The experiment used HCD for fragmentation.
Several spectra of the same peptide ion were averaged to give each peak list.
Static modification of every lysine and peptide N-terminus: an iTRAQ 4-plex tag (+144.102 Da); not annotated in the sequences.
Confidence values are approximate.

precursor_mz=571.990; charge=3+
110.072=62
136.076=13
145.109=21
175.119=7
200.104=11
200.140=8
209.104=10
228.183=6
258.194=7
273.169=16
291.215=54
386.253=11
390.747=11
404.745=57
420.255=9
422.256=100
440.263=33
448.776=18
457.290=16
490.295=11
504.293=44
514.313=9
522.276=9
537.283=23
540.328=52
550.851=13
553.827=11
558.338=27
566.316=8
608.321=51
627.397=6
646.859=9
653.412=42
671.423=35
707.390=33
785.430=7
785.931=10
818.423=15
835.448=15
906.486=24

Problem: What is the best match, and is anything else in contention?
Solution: QIATLHAQVADMK - almost certain

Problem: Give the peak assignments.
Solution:
H immonium 110.072
intact tag 145.109
int(AQ) 200.104
int(HA) 209.104
b1 273.169
y1 291.215
b2 386.253
b6^2 404.745
y2 422.256
b7^2 440.263
b3 457.290
b8^2 504.293
y8^2 522.276
y3 537.283
b4-H2O 540.328
b9^2 553.827
b4 558.338
p-NH3^3 566.316
y4 608.321
b11^2 646.859
b5-H2O 653.412
b5 671.423
y5 707.390
y6-NH3 818.423
y6 835.448
y7 906.486

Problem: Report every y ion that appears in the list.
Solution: y1, y2, y3, y4, y5, y6, y7 and y8.

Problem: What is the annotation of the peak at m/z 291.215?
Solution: m/z 291.215 is identified as y1, representing the last residue (K), charge 1+.

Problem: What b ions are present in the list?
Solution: b1, b2, b3, b4, b5, b6, b7, b8, b9 and b11.